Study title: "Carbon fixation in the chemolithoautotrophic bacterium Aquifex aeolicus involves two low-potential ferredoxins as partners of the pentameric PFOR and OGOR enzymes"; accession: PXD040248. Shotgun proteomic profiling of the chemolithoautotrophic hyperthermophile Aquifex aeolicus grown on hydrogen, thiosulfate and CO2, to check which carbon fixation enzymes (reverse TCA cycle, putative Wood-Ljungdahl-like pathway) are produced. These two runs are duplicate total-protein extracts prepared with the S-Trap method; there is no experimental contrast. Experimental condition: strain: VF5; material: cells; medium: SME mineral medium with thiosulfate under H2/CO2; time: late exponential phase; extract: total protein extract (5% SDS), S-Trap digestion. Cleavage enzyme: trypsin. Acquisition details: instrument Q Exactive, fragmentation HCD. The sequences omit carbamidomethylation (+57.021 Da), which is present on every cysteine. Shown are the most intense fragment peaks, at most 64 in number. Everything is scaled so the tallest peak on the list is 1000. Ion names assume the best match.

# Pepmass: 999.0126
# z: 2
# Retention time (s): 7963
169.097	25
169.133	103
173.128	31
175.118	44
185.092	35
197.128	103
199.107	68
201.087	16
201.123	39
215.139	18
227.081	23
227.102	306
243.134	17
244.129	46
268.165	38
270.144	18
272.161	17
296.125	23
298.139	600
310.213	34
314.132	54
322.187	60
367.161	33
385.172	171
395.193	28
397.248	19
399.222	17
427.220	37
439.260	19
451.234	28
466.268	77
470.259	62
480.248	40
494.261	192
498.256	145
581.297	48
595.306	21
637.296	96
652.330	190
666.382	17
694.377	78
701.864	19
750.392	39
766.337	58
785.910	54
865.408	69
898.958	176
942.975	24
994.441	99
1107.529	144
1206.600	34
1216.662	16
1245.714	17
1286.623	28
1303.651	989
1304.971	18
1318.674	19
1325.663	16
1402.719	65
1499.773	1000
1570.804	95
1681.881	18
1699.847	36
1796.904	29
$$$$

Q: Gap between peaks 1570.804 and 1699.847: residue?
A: The step is 129.043; glutamate (E) has residue mass 129.043 and matches it.

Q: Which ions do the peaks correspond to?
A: 169.097 [AP internal], 169.133 [PV-CO internal], 173.128 [a2], 175.118 [y1], 185.092 [SP internal], 197.128 [PV internal], 199.107 [PE-CO internal], 201.087 [EA internal], 201.123 [b2], 215.139 [LE-CO internal], 227.102 [PE internal], 243.134 [LE internal], 268.165 [APV internal], 296.125 [SPE-H2O internal], 298.139 [PEA internal], 310.213 [PVL internal], 314.132 [SPE internal], 322.187 [y2], 385.172 [SPEA internal], 395.193 [PEAP internal], 399.222 [a4], 427.220 [b4], 451.234 [y3], 470.259 [a5], 480.248 [b5-H2O], 494.261 [PEAPV internal], 498.256 [b5], 595.306 [b6], 637.296 [y5], 652.330 [y11^2], 666.382 [a7], 694.377 [b7], 701.864 [y12^2], 750.392 [y13^2], 766.337 [y6], 785.910 [y14^2], 865.408 [y7], 898.958 [y16^2], 994.441 [y8], 1107.529 [y9], 1206.600 [y10], 1286.623 [y11-NH3], 1303.651 [y11], 1402.719 [y12], 1499.773 [y13], 1570.804 [y14], 1699.847 [y15], 1796.904 [y16]

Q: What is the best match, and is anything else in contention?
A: ISPEAPVPVLEVEGEEFR
Probability correct: 0.99
Competing matches: none close

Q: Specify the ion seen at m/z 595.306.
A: m/z 595.306 corresponds to b6, i.e. the first 6 residues (ISPEAP), charge 1+.

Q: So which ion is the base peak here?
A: The peak at m/z 1499.773 comes from y13, that is, the last 13 residues (PVPVLEVEGEEFR), charge 1+.

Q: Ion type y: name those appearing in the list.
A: y1, y2, y3, y5, y6, y7, y8, y9, y10, y11, y12, y13, y14, y15 and y16.

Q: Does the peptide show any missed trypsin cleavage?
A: No.